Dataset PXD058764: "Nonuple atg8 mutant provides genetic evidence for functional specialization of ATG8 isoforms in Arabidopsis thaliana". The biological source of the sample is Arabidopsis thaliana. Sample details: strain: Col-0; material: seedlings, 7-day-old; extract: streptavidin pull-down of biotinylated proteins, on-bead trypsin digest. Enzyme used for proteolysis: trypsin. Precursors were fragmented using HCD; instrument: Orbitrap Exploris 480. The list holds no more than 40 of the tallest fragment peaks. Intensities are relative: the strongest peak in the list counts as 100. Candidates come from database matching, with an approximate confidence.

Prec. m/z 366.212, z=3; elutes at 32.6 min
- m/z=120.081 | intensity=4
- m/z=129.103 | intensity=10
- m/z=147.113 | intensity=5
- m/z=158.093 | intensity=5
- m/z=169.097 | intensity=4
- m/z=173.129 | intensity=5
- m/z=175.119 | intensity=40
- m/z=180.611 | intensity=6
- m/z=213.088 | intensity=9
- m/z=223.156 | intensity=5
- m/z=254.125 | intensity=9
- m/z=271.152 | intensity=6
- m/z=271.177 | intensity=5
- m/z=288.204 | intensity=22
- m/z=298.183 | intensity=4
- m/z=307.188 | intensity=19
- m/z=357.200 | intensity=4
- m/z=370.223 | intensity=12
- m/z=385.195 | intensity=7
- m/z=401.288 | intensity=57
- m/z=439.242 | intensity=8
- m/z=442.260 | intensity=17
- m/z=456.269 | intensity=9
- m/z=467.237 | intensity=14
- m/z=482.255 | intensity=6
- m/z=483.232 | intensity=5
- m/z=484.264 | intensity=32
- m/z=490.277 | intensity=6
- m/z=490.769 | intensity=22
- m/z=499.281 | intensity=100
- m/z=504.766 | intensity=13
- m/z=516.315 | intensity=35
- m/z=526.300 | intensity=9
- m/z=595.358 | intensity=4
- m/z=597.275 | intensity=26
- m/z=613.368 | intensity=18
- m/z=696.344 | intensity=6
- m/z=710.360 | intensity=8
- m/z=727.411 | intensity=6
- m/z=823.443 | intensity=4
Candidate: VNRNPDLIR (high)
Molecular formula: C46H81N17O14 | Theoretical neutral mass: 1095.6149 Da | Bonds covered: 8 of 8 | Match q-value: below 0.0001 | Residues whose order the peaks leave open: none
Assignments: y8(2+) (499.28); y3 (401.29); y1 (175.12); y4 (516.32); b4 (484.26); y2 (288.20); y8-NH3(2+) (490.77); y5(2+) (307.19); y5 (613.37); y7(2+) (442.26); b4-NH3 (467.24); b3 (370.22); internal-PD (213.09); a4 (456.27); internal-NRN (385.20); y6 (727.41); internal-NR (271.15); y8-H2O(2+) (490.28); b6 (696.34); y2-NH3 (271.18); y1-NH3 (158.09); internal-RNPD (483.23); y5-H2O(2+) (298.18); y5-H2O (595.36)